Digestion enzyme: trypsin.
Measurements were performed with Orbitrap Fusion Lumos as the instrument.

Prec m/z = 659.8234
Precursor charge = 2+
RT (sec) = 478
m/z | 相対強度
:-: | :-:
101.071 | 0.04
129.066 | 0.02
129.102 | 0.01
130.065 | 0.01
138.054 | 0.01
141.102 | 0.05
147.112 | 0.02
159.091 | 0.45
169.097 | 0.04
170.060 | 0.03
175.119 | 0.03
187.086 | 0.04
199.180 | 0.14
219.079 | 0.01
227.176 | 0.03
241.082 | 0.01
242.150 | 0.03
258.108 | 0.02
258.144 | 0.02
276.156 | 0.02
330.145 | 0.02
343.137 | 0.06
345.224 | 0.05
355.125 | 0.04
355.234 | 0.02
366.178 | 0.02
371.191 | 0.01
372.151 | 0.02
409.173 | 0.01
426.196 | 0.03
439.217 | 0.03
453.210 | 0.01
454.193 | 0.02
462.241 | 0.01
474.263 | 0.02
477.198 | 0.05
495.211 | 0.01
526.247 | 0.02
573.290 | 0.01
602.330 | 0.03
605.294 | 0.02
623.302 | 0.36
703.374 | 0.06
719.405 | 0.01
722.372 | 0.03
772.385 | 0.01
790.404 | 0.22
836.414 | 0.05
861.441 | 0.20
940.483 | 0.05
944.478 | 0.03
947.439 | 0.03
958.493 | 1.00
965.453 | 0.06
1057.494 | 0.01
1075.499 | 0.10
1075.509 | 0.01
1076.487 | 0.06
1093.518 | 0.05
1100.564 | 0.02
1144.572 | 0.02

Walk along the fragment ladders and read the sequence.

The neutral mass calculated from the precursor m/z 659.8234 and charge 2+ is 1317.632 Da.

The y series goes from the C-terminus, and its starting value is water plus a proton (19.018):
y1 175.119: +156.101 = R
y3 345.224: +170.105 = tentatively A + V, or G + L/I, order unknown
y4 474.263: +129.039 = E
y5 602.330: +128.067 = Q
y6 703.374: +101.044 = T
y7 790.404: +87.030 = S
y8 861.441: +71.037 = A
y9 958.493: +97.052 = P
y10 1144.572: +186.079 = W
Last y ion to whole peptide (MH+): 174.07 = a gap consistent with S + S

Reading, N- to C-terminus: (174.07 Da)WPASTQE(170.105 Da)R (unresolved stretches are given as masses).

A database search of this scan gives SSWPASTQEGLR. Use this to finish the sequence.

174.07 Da is SS, whose residues add up to 174.064.
170.105 Da is GL, whose residues add up to 170.106.
Calculated mass 1317.631 Da; observed 1317.632 Da.

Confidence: 99%
Labelled peaks: 101.07 is immonium Q, 141.10 is int. PA-CO, 159.09 is immonium W, 169.10 is int. PA, 175.12 is y1, 258.11 is int. QE, 343.14 is b3-H2O, 345.22 is y3, 474.26 is y4, 602.33 is y5, 703.37 is y6, 790.40 is y7, 861.44 is y8, 940.48 is y9-H2O, 958.49 is y9, 1144.57 is y10